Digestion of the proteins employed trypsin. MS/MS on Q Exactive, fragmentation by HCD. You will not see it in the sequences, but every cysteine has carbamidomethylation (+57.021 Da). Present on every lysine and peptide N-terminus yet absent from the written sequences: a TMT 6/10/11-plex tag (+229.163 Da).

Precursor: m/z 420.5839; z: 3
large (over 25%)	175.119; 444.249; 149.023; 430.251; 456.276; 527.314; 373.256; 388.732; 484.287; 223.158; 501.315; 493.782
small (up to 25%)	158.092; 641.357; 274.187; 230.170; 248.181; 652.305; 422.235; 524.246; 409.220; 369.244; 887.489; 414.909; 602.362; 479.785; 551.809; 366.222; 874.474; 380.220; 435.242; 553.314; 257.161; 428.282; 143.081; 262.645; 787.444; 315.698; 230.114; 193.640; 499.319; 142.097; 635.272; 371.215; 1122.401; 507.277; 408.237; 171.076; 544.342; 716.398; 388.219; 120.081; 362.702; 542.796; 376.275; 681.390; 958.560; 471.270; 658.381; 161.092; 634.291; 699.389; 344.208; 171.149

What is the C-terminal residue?
Arginine, written R.

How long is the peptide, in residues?
9 residues.

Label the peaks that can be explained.
175.119 [y1+], 274.187 [y2+], 373.256 [y3+], 501.315 [y4+], 602.362 [y5+], 787.444 [y7+], 874.474 [y8+], 193.640 [b1++], 544.342 [b3+], 658.381 [b4+], 380.220 [b5++], 887.489 [b6+], 444.249 [b6++], 493.782 [b7++], 158.092 [y1-NH3+], 257.161 [y2-NH3+], 484.287 [y4-NH3+], 456.276 [b2-NH3+], 527.314 [b3-NH3+], 641.357 [b4-NH3+], 371.215 [b5-H2O++], 435.242 [b6-H2O++], 414.909 [p-NH3+++], 230.114 [internal TQ], 230.170 [cleaved tag]

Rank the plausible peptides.
1) RSANTQVVR - secure, 99%

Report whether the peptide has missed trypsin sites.
n = 1; after R1.